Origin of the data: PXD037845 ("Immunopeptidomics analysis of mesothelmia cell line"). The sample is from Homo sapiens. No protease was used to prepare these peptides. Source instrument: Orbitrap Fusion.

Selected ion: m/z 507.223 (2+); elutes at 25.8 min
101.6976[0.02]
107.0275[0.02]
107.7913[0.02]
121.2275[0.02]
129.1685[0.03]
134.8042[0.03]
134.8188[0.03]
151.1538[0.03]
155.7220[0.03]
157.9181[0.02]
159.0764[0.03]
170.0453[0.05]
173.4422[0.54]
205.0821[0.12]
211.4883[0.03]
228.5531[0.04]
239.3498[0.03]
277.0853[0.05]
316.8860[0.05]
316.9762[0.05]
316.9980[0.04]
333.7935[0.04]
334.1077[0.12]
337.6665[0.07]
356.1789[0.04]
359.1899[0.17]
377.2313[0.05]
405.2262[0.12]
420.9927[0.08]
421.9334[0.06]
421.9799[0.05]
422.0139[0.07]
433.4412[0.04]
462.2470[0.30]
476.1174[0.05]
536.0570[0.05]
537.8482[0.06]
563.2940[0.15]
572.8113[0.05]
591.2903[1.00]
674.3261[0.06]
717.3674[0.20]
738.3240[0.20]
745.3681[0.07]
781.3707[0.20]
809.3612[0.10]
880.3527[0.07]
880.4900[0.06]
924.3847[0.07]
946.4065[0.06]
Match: RTFGEM(ox)ADA
Match confidence: very strong, 99%
Monoisotopic mass: 1012.4284 Da
Intensity explained: 52%
Bond coverage: 6 of 8
Source protein: Lysine-specific demethylase 5B (KDM5B, Q9UGL1)
Position in protein: 380-388
Order not shown by the fragments: R1-F3
Matched peaks: 205.08 (y2), 405.23 (b3), 462.25 (b4), 591.29 (b5), 738.32 (b6), 809.36 (b7), 924.38 (b8), 674.33 (b6-CH4SO), 745.37 (b7-CH4SO), 377.23 (a3), 563.29 (a5), 781.37 (a7), 334.11 (int(GEM(ox)))